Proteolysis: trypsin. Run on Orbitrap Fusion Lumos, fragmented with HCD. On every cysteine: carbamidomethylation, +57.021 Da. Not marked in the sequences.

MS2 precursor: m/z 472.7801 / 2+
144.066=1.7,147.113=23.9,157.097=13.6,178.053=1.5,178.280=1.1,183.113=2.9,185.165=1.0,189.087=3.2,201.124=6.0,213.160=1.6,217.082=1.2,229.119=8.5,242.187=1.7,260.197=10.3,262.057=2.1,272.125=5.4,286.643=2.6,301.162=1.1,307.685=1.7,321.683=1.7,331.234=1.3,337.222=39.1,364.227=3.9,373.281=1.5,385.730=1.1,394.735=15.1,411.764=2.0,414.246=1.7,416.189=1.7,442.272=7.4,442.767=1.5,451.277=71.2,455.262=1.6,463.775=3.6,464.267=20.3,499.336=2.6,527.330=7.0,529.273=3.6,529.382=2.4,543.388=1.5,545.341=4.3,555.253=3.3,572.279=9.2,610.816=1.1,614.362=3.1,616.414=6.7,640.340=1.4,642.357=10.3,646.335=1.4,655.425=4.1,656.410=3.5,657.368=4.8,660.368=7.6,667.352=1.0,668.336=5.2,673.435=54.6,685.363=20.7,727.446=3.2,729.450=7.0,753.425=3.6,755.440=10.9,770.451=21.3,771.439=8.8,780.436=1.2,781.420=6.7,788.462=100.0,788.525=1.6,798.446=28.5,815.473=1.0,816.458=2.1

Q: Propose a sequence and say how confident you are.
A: (carb)-LDGSRLIK - 90%

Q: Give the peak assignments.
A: y1 = 147.113 | y2 = 260.197 | y3 = 373.281 | y4 = 529.382 | y5 = 616.414 | y6 = 673.435 | y6²⁺ = 337.222 | y7 = 788.462 | y7²⁺ = 394.735 | b1 = 157.097 | b2 = 272.125 | b5 = 572.279 | b5²⁺ = 286.643 | b6 = 685.363 | b7 = 798.446 | y2-H2O = 242.187 | y6-H2O = 655.425 | y6-NH3 = 656.410 | y7-H2O = 770.451 | y7-NH3 = 771.439 | y7-H2O²⁺ = 385.730 | b5-NH3 = 555.253 | b6-H2O = 667.352 | b6-NH3 = 668.336 | b7-H2O = 780.436 | b7-NH3 = 781.420 | a6 = 657.368 | p-H2O²⁺ = 463.775 | p-NH3²⁺ = 464.267 | int(GSR) = 301.162 | int(GSRL) = 414.246 | int(DGSR) = 416.189